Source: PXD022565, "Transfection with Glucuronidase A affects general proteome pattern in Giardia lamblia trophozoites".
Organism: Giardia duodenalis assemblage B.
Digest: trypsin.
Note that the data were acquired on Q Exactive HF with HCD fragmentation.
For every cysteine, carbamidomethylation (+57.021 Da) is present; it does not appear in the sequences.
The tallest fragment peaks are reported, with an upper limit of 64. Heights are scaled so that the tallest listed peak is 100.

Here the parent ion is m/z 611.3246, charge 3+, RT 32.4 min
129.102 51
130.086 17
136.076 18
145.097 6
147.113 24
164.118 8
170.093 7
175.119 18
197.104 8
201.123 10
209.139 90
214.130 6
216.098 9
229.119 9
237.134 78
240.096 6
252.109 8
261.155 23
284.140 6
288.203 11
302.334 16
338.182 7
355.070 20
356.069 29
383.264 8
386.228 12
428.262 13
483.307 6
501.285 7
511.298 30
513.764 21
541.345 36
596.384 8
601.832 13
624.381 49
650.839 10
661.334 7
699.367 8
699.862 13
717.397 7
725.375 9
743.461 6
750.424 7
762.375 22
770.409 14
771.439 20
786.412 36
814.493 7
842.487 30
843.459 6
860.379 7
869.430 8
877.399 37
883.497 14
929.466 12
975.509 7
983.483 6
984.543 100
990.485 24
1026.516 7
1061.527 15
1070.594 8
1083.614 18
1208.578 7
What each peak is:
  129.102 y1-H2O
  130.086 y1-NH3
  147.113 y1
  197.104 b2-NH3
  214.130 b2
  261.155 y2
  386.228 b7++
  511.298 b5
  596.384 a6
  624.381 b6
  762.375 y6
  786.412 b14++
  814.493 a8
  842.487 b8
  860.379 y7-NH3
  877.399 y7
  990.485 y8
  1061.527 y9
  1070.594 b10
  1208.578 y10
Candidate peptides:
1. GRPTVIFALDTERDNK (99%)
Modified residues: none | Formula: C79H130N24O26 | Bonds covered: 9 of 15 | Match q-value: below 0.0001 | Measured neutral mass: 1830.952 Da | Residues whose order the peaks leave open: G1-R2, P3-V5, T11-D14
Another precursor seems to contribute: HVTINDLPVGR (2+, m/z 610.84): y1 175.119, b2 237.134, b3 338.182, y4 428.262, y5 541.345, y8 883.497, y9 984.543, y10 1083.614